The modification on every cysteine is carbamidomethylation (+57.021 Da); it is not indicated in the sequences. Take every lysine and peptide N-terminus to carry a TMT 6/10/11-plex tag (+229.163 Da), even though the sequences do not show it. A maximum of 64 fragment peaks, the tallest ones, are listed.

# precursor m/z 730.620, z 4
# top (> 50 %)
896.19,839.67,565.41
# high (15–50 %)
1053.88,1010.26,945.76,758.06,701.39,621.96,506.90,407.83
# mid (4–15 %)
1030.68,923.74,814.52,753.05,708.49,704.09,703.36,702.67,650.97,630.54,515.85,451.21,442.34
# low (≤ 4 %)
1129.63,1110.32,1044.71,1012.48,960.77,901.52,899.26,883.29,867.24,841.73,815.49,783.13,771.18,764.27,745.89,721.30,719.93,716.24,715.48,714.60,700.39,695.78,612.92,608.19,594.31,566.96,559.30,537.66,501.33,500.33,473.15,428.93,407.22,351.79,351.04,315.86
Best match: DTLAAISEVLYVDLLEGDTECHAR
Estimated probability: 99%
Theoretical neutral mass: 2918.4534 Da
Share of listed intensity explained: 82%
Bonds covered: 13 of 23
Protein match: La-related protein 7 (LARP7, Q4G0J3)
Residues: 473-496
Precursor neutral mass: 2918.451 Da
Order taken from the database: D1-L3, E16-R24
Fragment annotation:
| m/z | ion |
|---|---|
| 407.83 | b6²⁺ |
| 559.30 | b3 |
| 565.41 | b9²⁺ |
| 621.96 | b10²⁺ |
| 630.54 | b4 |
| 650.97 | y11²⁺ |
| 701.39 | b5 |
| 708.49 | y12²⁺ |
| 753.05 | b12²⁺ |
| 758.06 | y13²⁺ |
| 814.52 | b6 |
| 815.49 | b6+i |
| 839.67 | y14²⁺ |
| 867.24 | b14²⁺ |
| 896.19 | y15²⁺ |
| 923.74 | b15²⁺ |
| 945.76 | y16²⁺ |
| 1010.26 | y17²⁺ |
| 1030.68 | b8 |
| 1044.71 | y18-H2O²⁺ |
| 1053.88 | y18²⁺ |
| 1110.32 | y19²⁺ |

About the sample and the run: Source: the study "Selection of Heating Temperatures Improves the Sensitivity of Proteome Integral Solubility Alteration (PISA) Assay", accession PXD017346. Sample from Homo sapiens. Digestion: trypsin. The mass spectrometer used was Orbitrap Fusion, with CID as the fragmentation method. Fragment tolerance: 0.5 m/z.